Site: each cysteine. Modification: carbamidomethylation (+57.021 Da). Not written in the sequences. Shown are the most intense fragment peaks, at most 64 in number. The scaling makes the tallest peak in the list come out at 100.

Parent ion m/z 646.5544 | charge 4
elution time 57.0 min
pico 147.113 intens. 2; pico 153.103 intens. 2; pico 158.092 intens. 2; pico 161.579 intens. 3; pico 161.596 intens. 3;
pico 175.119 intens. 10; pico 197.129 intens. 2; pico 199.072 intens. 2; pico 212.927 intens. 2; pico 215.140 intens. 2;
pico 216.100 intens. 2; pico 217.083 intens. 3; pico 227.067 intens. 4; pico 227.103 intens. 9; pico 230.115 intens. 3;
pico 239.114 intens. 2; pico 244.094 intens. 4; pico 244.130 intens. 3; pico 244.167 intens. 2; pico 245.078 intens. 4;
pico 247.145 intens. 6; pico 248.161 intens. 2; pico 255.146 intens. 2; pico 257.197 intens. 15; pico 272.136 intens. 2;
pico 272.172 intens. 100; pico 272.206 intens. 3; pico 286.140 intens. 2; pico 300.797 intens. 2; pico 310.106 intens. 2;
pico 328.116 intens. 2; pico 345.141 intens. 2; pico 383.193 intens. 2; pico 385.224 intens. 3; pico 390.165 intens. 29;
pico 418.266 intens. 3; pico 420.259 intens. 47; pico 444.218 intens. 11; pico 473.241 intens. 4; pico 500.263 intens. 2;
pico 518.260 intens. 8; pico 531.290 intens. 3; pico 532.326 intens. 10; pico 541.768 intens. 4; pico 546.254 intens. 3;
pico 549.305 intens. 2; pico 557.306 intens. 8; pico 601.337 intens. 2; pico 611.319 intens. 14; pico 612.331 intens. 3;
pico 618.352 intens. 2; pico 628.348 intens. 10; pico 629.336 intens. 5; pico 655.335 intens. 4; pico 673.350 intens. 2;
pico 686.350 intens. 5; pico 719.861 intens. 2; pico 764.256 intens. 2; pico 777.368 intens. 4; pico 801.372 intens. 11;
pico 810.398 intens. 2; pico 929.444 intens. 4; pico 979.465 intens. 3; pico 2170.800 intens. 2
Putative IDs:
- KDTQTVHSNALNEDTQDELGDPR | 99%
Theoretical neutral mass: 2582.1845 Da
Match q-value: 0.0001
Neutral mass: 2582.188 Da
Peaks accounted for: {"y2+": 272.172, "y4+": 444.218, "y7+": 801.372, "y1+": 175.119, "b2-NH3+": 227.103, "y5+": 557.306, "y6+": 686.350, "b10++": 541.768, "b4+": 473.241, "int(NE)": 244.094, "y8+": 929.444, "int(ED-H2O)": 227.067, "int(ED)": 245.078, "b12++": 655.335, "b14++": 777.368, "int(DT)": 217.083, "b2+": 244.130, "int(TQ)": 230.115, "int(DTQ)": 345.141, "int(NE-CO)": 216.100, "y2-NH3+": 255.146, "b13++": 719.861, "b7+": 810.398, "b6+": 673.350, "int(LGD)": 286.140, "int(LGDP)": 383.193, "int(DT-H2O)": 199.072, "y1-NH3+": 158.092}

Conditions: Taxon: Rattus norvegicus. Liver homogenized in sodium deoxycholate buffer, reduced/alkylated (TCEP, chloroacetamide), trypsin digested, SDB-RPS StageTip cleanup; nanoLC C18 120 min gradient, Q Exactive HF-X DDA top20 HCD positive mode; MaxQuant LFQ. The sample: strain: Sprague-Dawley; material: liver; treatment: disulfiram; dose: 100 mg/kg body weight; medium: standard diet; time: 12 weeks. Digestion was done with trypsin. Frag. method: HCD.